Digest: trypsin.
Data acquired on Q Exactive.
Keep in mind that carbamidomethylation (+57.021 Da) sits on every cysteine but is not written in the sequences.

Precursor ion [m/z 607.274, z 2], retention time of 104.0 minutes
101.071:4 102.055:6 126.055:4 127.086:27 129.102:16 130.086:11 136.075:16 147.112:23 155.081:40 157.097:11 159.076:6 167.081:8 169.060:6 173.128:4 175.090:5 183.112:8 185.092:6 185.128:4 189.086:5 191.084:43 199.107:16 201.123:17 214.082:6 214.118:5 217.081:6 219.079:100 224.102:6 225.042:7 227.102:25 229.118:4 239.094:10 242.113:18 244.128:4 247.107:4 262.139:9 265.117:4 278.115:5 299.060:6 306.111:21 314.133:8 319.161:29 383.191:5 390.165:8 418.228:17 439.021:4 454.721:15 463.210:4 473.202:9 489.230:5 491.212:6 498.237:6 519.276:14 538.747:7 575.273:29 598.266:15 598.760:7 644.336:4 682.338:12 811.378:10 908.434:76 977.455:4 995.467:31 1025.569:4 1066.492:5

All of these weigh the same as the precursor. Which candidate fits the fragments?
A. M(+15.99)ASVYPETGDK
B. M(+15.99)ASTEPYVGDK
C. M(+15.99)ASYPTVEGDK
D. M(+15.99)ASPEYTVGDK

Option D, M(+15.99)ASPEYTVGDK.

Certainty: 0.99
Interpreted peaks: imm E = 102.055, y1-H2O = 129.102, y1-NH3 = 130.086, imm Y = 136.075, y1 = 147.112, b2-CH4SO = 155.081, VG internal = 157.097, AS internal = 159.076, SP-H2O internal = 167.081, TV-CO internal = 173.128, TV-H2O internal = 183.112, SP internal = 185.092, a2 = 191.084, PE-CO internal = 199.107, TV internal = 201.123, b2 = 219.079, PE internal = 227.102, b3-CH4SO = 242.113, y2-H2O = 244.128, YT-H2O internal = 247.107, y2 = 262.139, YT internal = 265.117, a3 = 278.115, b3 = 306.111, SPE internal = 314.133, y3 = 319.161, PEY internal = 390.165, y4 = 418.228, y8²⁺ = 454.721, y9-H2O²⁺ = 489.230, PEYT internal = 491.212, y9²⁺ = 498.237, y5 = 519.276, precursor-CH4SO²⁺ = 575.273, precursor-H2O²⁺ = 598.266, precursor-NH3²⁺ = 598.760, y6 = 682.338, y7 = 811.378, y8 = 908.434, y9-H2O = 977.455, y9 = 995.467